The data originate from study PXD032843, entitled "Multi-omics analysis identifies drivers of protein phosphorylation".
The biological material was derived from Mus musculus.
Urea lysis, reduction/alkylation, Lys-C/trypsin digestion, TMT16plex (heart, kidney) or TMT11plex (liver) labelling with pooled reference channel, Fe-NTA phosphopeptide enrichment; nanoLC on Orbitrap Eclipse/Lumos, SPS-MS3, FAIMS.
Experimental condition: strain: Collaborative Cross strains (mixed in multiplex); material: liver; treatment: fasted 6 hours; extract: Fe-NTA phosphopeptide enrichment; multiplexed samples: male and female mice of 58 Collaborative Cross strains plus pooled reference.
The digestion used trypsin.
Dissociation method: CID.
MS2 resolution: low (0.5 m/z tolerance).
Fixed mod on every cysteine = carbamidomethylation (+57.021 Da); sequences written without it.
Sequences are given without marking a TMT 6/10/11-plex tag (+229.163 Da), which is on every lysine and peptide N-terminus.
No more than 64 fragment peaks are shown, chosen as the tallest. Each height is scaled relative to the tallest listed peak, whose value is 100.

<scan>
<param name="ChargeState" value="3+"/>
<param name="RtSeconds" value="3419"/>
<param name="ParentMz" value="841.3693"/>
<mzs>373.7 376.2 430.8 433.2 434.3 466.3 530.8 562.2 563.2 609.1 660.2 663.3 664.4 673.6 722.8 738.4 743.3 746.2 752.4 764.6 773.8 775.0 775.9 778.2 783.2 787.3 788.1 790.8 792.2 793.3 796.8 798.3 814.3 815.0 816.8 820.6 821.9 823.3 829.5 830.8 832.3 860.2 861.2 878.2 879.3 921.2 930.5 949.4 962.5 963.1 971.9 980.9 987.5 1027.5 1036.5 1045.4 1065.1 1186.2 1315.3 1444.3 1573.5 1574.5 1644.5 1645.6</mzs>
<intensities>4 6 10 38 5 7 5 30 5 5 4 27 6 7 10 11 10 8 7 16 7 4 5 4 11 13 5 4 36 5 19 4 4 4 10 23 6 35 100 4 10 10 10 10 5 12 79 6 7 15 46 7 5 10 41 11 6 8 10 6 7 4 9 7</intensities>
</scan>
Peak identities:
ion	m/z
y1 +K	376.2
y2 +G	433.2
y3 +E	562.2
y4 +T	663.3
y5 +T	764.6
y6 +N	878.2
y7 +A	949.4
y12(2+)	790.8
b4	660.2
b8	1186.2
b9 +E	1315.3
b10 +E	1444.3
b10(2+)	722.8
b11 +E	1573.5
b11(2+)	787.3
b12 +A	1644.5
b12(2+)	823.3
b14(2+) +NT	930.5
b15(2+) +T	980.9
b16(2+) +E	1045.4
y15-H2O(2+)	987.5
b9-H3PO4(2+)	609.1
b10-H3PO4(2+)	673.6
b11-H3PO4(2+)	738.4
b11-H2O(2+)	778.2
b12-H3PO4(2+)	773.8
b13-H3PO4(2+)	830.8
b14-H2O(2+)	921.2
b15-H2O(2+)	971.9
b16-H2O(2+)	1036.5
y2 M+1	434.3
y3 M+1	563.2
y4 M+1	664.4
y6 M+1	879.3
b11 M+1	1574.5
b12 M+1	1645.6
Suggested sequence: MLGEDS(+79.97)DEEEEANTTEGK (confidence 99%)
Modifications: phosphorylation on S6
Elemental formula: C93[13C]8H163N22[15N]2O46PS
Precursor error: +1.6 ppm
Explained intensity: 59%
Bond coverage: 12 of 17
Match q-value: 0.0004
From protein: Solute carrier family 4 (anion exchanger), member 1, adaptor protein (Slc4a1ap, E9PX68)
Location: 253-270